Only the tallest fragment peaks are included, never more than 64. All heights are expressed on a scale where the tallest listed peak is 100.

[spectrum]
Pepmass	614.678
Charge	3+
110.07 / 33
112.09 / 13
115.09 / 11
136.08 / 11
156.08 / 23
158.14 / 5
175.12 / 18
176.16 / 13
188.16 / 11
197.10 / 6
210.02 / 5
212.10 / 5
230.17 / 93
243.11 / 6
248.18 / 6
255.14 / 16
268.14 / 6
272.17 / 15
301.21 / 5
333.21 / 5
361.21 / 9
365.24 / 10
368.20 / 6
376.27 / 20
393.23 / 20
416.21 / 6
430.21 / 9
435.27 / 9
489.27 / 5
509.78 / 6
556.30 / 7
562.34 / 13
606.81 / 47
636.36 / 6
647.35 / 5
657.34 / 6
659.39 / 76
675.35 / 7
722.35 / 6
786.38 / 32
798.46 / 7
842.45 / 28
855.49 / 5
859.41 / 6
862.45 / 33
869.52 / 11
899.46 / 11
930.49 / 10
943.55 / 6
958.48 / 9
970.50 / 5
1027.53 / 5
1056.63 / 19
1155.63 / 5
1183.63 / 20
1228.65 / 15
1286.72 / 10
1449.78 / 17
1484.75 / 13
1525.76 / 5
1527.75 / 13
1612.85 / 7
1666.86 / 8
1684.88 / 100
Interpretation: (tmt)-YYTEIAGRPGEK(tmt)
Est. probability: 99%
PTMs: a TMT 6/10/11-plex tag on the N-terminus and a TMT 6/10/11-plex tag on K12 | Monoisotopic mass: 1841.0089 Da | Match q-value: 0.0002 | Protein match: Phosphoglucomutase-2 (NEMVEDRAFT_v1g163252, A7RVP4) | Organism: Nematostella vectensis | Stretches of unproven order: G10-E11
Labelled peaks:
* 376.27 = y1
* 562.34 = y3
* 659.39 = y4
* 943.55 = y7
* 1056.63 = y8
* 1286.72 = y10
* 1449.78 = y11
* 393.23 = b1
* 556.30 = b2
* 657.34 = b3
* 786.38 = b4
* 899.46 = b5
* 970.50 = b6
* 1027.53 = b7
* 1183.63 = b8
* 798.46 = y5-NH3
* 855.49 = y6-NH3
* 365.24 = a1
* 1155.63 = a8
* 368.20 = internal-GRPG
* 112.09 = Imm-R-NH3
* 136.08 = Imm-Y
* 230.17 = cleaved tag

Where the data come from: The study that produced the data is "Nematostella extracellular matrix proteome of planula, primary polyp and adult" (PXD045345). The origin of the sample is Nematostella vectensis. The sample was digested using trypsin. The mass spectrometer was Q Exactive.